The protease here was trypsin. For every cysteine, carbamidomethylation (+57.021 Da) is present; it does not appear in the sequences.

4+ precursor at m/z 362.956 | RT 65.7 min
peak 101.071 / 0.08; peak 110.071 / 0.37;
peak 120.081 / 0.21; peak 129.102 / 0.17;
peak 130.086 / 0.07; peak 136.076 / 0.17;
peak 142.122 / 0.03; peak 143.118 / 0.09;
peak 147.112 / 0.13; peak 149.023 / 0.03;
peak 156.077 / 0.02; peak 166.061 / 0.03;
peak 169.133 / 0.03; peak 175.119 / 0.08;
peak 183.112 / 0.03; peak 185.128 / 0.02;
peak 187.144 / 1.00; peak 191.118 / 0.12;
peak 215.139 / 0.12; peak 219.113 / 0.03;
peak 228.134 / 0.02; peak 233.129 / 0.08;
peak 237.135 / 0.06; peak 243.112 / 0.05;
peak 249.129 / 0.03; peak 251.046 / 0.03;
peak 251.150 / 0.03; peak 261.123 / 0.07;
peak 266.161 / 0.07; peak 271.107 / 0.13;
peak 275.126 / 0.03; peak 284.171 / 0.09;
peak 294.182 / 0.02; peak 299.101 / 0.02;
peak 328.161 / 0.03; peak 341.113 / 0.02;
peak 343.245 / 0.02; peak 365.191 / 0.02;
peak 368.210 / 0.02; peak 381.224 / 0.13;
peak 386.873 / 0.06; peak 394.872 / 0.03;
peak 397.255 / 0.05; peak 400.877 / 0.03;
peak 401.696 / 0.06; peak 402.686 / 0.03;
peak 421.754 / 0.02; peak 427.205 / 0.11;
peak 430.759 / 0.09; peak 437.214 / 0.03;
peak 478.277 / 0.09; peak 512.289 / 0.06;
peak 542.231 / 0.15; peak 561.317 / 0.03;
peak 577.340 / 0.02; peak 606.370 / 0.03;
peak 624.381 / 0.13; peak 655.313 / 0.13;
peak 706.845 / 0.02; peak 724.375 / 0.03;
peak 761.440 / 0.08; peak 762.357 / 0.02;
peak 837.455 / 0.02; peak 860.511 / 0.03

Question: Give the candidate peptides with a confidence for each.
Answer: TLNPYVHGGILHK
Match confidence: 0.99
Competing matches: n/a

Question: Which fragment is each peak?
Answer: 110.071 immonium H; 129.102 y1-H2O; 130.086 y1-NH3; 136.076 immonium Y; 147.112 y1; 187.144 a2; 215.139 b2; 228.134 internal LN; 233.129 internal PY-CO; 237.135 internal VH; 251.150 internal LH; 261.123 internal PY; 266.161 y2-H2O; 284.171 y2; 365.191 internal HGGI; 381.224 y7^2+; 397.255 y3; 430.759 y8^2+; 512.289 y9^2+; 624.381 y6; 761.440 y7; 860.511 y8

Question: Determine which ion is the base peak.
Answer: That peak, m/z 187.144, is a2: the first 2 residues (TL), charge 1+, minus CO.

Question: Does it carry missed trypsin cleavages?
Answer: It has none.

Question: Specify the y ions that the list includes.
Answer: y1, y2, y3, y6, y7, y8 and y9.

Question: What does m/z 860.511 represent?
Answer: m/z 860.511 is assigned as y8, that is, the last 8 residues (VHGGILHK), charge 1+.